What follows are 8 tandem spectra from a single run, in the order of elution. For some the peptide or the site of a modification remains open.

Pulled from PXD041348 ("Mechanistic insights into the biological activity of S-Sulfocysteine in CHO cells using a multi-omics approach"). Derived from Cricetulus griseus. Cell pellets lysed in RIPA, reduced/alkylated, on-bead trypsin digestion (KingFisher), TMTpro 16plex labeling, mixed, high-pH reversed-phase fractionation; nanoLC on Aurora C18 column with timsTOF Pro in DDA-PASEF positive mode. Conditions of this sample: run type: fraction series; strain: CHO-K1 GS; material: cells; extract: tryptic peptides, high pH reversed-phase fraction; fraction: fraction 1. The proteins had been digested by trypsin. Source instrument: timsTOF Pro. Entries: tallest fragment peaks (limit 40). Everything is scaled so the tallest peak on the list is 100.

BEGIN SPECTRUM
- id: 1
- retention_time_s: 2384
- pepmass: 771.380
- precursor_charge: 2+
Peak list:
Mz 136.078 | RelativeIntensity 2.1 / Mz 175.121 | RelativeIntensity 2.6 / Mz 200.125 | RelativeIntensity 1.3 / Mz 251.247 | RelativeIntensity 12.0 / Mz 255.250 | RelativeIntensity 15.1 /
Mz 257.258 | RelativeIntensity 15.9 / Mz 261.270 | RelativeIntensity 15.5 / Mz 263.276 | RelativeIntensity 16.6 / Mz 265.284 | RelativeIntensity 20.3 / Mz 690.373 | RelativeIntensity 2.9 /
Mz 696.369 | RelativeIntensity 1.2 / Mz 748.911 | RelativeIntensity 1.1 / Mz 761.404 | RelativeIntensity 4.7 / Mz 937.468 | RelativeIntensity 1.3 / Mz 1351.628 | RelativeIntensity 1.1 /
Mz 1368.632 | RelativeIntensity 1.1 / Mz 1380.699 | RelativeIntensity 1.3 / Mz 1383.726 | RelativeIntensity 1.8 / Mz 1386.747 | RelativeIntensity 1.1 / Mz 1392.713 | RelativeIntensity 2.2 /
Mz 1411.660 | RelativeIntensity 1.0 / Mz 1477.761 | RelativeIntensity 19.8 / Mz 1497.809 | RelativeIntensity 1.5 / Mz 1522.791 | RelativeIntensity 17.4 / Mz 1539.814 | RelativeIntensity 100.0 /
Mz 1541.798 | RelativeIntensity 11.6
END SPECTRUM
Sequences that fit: unknown

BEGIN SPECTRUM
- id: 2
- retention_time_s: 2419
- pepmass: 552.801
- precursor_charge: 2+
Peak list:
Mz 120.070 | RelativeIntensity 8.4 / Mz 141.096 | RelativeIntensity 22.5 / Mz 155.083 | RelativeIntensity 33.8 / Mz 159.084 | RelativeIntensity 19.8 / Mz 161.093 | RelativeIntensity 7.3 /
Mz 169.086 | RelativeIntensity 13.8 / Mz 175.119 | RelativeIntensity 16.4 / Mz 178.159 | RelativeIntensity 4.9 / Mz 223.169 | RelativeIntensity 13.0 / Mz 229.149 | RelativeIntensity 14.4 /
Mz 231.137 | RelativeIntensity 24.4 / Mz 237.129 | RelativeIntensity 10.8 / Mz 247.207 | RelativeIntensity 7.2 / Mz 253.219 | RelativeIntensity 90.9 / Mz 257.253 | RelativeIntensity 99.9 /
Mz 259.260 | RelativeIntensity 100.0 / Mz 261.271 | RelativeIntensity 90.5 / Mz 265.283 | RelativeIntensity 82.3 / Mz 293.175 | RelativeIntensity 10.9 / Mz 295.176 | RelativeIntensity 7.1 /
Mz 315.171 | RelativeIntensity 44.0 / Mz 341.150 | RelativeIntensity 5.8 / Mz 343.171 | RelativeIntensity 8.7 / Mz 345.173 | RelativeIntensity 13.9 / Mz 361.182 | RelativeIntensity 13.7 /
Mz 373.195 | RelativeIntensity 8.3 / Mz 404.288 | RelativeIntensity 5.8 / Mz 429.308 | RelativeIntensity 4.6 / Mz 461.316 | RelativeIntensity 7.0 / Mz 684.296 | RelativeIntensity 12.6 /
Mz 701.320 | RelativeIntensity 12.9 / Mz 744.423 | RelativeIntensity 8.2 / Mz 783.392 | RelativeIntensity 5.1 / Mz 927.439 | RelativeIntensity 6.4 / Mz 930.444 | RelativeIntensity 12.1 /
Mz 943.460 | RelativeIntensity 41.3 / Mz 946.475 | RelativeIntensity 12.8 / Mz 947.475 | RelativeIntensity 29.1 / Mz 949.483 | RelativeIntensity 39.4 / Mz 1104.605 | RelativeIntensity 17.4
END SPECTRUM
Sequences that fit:
1. [TMTpro]-VGPADEGR - 30%
Assignments: 175.119 y1; 343.171 y3-H2O; 361.182 y3; 404.288 b1; 684.296 y7-NH3; 701.320 y7; 744.423 b5

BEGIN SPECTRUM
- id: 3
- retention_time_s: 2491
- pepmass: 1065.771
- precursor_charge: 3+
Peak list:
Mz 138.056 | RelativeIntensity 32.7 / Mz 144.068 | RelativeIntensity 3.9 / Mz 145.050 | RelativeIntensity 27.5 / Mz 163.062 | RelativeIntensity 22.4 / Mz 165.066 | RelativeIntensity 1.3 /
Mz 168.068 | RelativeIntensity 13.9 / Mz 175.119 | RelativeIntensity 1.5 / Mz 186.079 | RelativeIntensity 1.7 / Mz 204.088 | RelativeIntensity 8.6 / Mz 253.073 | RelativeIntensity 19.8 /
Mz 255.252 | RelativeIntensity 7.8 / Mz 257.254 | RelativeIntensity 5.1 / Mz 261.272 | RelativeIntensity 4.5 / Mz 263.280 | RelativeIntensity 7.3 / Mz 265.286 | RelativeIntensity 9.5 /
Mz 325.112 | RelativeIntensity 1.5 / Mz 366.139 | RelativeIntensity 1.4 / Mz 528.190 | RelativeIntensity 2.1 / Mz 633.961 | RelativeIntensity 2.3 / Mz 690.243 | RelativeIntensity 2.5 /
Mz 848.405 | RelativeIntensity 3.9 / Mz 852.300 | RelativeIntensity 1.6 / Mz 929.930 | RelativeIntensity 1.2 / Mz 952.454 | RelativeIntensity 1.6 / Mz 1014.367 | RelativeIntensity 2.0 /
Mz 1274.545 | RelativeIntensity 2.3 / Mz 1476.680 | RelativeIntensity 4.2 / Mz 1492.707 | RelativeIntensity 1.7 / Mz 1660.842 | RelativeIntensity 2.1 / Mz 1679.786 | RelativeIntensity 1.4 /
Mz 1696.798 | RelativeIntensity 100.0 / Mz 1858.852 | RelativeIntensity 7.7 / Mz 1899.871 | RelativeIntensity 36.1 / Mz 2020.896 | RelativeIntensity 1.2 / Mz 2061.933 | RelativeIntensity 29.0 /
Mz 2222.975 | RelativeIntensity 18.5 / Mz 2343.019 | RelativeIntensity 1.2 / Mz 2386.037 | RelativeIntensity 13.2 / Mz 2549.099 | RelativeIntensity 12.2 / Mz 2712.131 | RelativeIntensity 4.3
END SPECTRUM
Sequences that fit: no reliable match

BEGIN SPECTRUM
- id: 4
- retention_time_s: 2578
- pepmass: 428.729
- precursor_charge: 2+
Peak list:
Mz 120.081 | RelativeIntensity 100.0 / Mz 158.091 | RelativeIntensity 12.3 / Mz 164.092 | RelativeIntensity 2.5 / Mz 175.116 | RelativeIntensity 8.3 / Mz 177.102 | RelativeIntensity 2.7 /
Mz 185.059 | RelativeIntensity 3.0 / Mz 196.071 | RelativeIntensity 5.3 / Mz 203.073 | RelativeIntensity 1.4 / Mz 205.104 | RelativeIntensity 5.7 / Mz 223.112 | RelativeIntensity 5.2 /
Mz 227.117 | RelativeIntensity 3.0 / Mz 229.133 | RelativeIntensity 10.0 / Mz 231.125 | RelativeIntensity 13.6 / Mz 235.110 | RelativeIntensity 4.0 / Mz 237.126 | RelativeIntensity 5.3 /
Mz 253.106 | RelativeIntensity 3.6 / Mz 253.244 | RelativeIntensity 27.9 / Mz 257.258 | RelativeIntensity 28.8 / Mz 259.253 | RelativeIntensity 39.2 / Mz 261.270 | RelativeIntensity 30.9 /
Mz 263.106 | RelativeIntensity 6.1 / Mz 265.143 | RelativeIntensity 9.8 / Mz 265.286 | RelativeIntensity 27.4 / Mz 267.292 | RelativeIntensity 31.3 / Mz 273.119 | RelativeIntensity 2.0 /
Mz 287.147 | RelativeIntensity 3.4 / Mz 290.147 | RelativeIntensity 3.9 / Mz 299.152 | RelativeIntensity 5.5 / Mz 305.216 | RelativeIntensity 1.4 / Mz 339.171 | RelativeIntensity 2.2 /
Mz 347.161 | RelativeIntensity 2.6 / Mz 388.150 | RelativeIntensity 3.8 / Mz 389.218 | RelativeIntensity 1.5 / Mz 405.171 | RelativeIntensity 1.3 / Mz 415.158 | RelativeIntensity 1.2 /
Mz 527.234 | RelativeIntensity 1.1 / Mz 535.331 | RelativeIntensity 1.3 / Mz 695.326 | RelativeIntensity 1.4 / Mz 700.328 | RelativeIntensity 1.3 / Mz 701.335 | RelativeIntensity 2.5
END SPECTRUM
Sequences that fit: no reliable match

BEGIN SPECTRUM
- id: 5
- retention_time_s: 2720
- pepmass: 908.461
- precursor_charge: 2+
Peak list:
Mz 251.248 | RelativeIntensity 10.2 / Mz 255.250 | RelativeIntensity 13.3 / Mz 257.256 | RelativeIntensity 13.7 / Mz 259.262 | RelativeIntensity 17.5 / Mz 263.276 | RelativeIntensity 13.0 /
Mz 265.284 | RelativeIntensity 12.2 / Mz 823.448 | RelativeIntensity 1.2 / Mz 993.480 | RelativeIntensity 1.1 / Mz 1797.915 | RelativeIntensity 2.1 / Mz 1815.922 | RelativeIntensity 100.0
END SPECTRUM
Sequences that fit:
1. [TMTpro]-SAGSPSSDQDEK[TMTpro] - 60%
Assignments: 823.448 y4; 993.480 b8; 1815.922 precursor

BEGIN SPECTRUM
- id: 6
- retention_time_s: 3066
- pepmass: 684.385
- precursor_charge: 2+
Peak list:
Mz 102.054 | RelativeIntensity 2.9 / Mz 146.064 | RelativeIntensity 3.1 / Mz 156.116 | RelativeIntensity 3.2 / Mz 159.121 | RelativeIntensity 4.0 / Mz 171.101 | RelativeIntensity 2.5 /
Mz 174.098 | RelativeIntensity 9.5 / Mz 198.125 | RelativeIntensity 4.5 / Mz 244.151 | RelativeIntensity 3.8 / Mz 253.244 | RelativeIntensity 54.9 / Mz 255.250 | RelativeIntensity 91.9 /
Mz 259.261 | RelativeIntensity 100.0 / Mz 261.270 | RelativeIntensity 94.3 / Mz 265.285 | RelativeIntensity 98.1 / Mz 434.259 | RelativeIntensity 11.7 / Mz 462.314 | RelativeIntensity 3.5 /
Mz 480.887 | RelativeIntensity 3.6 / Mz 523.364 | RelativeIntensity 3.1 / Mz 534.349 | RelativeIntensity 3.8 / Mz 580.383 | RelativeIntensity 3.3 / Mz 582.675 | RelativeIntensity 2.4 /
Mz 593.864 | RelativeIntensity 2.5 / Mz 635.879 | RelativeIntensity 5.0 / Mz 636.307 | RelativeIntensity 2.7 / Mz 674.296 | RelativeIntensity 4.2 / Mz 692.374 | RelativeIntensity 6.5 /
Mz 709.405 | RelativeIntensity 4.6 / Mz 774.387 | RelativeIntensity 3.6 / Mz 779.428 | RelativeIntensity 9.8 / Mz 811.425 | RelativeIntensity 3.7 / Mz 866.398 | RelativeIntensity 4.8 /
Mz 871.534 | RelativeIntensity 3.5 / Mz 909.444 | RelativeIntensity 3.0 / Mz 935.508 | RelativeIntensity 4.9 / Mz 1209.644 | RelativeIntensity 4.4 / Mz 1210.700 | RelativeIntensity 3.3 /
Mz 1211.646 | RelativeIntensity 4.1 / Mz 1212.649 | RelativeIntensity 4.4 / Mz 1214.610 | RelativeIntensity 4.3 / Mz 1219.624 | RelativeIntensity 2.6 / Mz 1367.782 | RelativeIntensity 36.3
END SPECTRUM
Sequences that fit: not identified

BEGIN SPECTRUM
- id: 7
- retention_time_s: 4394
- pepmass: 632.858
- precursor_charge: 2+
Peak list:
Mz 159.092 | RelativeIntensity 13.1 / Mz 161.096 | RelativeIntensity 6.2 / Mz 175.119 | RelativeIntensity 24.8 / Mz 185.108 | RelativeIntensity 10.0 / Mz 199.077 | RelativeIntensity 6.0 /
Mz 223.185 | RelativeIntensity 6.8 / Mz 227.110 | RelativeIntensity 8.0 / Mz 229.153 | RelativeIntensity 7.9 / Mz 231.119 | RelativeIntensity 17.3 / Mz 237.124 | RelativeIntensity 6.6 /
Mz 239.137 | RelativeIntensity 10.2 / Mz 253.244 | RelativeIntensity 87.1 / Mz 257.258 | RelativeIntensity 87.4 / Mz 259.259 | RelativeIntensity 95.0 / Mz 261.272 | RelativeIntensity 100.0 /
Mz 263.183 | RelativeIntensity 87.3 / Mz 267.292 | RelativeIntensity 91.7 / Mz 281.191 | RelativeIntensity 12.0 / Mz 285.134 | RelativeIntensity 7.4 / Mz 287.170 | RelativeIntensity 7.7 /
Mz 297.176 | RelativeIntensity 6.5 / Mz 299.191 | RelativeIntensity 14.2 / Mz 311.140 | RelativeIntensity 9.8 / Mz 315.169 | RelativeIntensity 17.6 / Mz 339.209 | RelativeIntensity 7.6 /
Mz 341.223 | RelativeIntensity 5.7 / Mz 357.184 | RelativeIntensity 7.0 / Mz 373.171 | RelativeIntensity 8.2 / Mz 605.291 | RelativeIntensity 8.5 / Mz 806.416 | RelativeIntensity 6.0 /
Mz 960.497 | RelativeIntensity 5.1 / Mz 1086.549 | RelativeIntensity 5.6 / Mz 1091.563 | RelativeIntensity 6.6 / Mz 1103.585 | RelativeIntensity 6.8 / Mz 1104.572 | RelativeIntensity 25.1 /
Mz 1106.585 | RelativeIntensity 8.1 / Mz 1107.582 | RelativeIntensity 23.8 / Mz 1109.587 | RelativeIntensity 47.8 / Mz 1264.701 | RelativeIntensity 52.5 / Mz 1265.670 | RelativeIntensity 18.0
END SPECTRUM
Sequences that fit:
1. [TMTpro]-LIEEETAR - 45%
Assignments: 175.119 y1; 605.291 y5; 1264.701 precursor

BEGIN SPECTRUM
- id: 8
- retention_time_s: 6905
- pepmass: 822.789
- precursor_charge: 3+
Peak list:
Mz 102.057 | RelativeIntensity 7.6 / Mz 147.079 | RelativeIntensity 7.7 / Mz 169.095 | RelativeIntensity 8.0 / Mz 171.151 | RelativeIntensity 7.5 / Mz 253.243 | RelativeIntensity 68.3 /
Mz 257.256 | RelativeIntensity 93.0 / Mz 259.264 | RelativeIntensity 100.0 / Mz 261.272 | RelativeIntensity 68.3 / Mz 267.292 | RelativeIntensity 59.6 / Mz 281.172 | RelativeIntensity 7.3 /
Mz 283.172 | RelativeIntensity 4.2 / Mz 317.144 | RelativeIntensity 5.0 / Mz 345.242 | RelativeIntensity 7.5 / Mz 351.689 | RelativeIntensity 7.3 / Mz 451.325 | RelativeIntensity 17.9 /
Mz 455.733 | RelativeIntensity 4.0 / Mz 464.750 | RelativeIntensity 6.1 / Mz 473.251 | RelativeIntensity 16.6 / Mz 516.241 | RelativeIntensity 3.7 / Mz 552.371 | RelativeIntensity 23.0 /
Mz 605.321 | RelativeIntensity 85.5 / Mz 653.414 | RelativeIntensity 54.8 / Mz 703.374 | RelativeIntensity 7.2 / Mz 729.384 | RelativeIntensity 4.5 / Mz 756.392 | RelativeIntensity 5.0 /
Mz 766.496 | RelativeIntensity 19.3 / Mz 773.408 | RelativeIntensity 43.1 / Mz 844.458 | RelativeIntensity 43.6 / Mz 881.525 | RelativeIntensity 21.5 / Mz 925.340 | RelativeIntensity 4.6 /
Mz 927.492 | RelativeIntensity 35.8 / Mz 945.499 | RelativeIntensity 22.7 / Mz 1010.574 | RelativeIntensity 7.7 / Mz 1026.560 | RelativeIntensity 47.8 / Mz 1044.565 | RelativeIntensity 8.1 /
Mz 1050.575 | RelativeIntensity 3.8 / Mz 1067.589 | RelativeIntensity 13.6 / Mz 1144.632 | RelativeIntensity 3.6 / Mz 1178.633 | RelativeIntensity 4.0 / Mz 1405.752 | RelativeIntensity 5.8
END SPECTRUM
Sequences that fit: unassigned